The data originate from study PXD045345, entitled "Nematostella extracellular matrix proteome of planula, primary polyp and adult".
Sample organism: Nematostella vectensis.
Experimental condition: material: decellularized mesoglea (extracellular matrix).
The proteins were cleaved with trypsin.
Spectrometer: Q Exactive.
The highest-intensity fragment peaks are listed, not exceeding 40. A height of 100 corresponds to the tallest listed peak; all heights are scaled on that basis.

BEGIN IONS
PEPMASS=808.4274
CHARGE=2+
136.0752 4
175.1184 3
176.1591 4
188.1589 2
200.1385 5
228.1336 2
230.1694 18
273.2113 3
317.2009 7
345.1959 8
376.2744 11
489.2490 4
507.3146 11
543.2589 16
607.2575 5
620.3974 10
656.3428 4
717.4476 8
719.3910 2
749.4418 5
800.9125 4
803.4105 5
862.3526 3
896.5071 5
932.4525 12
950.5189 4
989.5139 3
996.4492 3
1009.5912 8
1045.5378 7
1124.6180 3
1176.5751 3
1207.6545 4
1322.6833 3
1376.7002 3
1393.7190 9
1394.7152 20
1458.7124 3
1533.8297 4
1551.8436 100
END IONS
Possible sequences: {"(tmt)-DM(ox)DLFEIMK(tmt)": "99%"}
Mods: a TMT 6/10/11-plex tag on the N-terminus, oxidation on M2 and a TMT 6/10/11-plex tag on K9; Calculated monoisotopic mass: 1614.8403 Da; Mass error: -0.0 ppm; Matched intensity: 43%
Annotated peaks: cleaved tag at 230.1694; a1 at 317.2009; b1 at 345.1959; y1 at 376.2744; y2 at 507.3146; b3-CH4SO at 543.2589; b3 at 607.2575; y3 at 620.3974; b4-CH4SO at 656.3428; y4 at 749.4418; b5-CH4SO at 803.4105; y5 at 896.5071; b6-CH4SO at 932.4525; b6 at 996.4492; y6 at 1009.5912; b7-CH4SO at 1045.5378; y7 at 1124.6180; b8-CH4SO at 1176.5751; y8-CH4SO at 1207.6545